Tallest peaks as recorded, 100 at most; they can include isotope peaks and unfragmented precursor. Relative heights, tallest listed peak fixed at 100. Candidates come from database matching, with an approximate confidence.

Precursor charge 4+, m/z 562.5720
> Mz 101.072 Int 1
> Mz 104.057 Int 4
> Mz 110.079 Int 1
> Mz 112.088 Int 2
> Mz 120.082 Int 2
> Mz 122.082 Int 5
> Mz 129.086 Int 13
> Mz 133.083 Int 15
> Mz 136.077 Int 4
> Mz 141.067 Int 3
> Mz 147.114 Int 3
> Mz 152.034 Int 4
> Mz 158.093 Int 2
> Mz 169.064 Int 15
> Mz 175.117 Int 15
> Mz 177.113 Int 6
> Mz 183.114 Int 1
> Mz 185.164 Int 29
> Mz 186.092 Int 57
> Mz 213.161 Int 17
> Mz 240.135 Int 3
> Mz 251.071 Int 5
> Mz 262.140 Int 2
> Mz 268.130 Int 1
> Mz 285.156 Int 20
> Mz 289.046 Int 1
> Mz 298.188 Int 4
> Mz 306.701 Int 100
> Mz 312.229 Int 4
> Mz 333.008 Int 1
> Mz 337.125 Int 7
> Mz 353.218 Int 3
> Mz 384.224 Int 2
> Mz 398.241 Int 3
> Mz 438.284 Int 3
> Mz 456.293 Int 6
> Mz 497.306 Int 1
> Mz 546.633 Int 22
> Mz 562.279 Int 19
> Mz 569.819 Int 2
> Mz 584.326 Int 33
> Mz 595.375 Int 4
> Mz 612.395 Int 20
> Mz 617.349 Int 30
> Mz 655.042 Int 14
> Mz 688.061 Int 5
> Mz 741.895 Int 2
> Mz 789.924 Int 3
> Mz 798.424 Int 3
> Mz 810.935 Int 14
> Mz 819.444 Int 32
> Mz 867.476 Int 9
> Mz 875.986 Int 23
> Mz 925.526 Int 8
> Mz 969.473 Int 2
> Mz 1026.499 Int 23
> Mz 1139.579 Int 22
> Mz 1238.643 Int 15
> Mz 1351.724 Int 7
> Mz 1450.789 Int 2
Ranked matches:
* GQVIVIGATNRPNSIDPALRR [probable, 90%]
PTMs: none | Chemical formula: C96H167N33O29 | Calculated monoisotopic mass: 2246.2607 Da | Error: -0.8 ppm | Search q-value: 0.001
What each peak is: y_1 at 175.117, y_5 at 612.395, y_5++ at 306.701, y_10++ at 569.819, y_15++ at 819.444, y_15+++ at 546.633, y_16++ at 875.986, y_16+++ at 584.326, y_17++ at 925.526, y_17+++ at 617.349, y_18+++ at 655.042, y_19+++ at 688.061, b_3 at 285.156, b_4 at 398.241, b_5 at 497.306, y_5-NH3 at 595.375, y_5-NH3++ at 298.188, y_15-NH3++ at 810.935, y_16-NH3++ at 867.476, b_3-NH3 at 268.130, a_2 at 158.093, internal VI-CO at 185.164, internal VI at 213.161, internal VIV at 312.229, internal PALR at 438.284, R-NH3 immonium at 112.088

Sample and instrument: The sample derives from Paramecium tetraurelia. The sample was digested using trypsin. Tandem mass spectra were obtained on Q Exactive.